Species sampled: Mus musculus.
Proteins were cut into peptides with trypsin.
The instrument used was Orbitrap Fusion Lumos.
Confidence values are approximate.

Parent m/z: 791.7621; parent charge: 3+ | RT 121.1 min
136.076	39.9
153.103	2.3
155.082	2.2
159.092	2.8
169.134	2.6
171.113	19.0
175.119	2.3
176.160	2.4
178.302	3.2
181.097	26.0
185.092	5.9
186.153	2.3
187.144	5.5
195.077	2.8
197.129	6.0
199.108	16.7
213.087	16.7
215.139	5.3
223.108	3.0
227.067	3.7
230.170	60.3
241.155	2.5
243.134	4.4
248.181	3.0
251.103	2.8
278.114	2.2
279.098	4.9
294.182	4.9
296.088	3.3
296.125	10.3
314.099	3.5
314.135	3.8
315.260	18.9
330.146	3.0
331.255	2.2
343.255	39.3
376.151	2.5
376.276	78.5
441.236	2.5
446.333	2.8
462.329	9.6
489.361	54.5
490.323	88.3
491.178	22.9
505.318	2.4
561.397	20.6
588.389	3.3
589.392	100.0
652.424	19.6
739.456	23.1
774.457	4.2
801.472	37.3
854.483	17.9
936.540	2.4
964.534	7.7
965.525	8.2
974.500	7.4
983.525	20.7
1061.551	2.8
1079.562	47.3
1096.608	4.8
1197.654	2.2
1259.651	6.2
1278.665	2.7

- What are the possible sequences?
  [TMT6plex]-IFVPDYDPTIEDSYLK[TMT6plex]
How sure: secure

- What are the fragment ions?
  imm. Y at 136.076 | internal-VP-28 at 169.134 | internal-PT-28 at 171.113 | internal-PT-18 at 181.097 | internal-PD-28 at 185.092 | internal-TI-28 at 187.144 | internal-VP at 197.129 | internal-PT at 199.108 | internal-PD at 213.087 | internal-TI at 215.139 | internal-SY-28 at 223.108 | tag ion at 230.170 | internal-IE at 243.134 | internal-SY at 251.103 | internal-DY at 279.098 | internal-DPT-18 at 296.125 | internal-DPT at 314.135 | a1 at 315.260 | b1 at 343.255 | internal-PDY at 376.151 | y1 at 376.276 | internal-PTIE at 441.236 | a2 at 462.329 | y2 at 489.361 | b2 at 490.323 | internal-PDYD at 491.178 | a3 at 561.397 | b3 at 589.392 | y3 at 652.424 | y4 at 739.456 | b5 at 801.472 | y5 at 854.483 | a6 at 936.540 | b6 at 964.534 | y6 at 983.525 | b7-18 at 1061.551 | b7 at 1079.562 | y7 at 1096.608 | y8 at 1197.654 | b9-18 at 1259.651

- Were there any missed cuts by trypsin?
  Zero.

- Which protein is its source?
  Ras-related protein M-Ras (Mras, O08989), residues 37 to 52.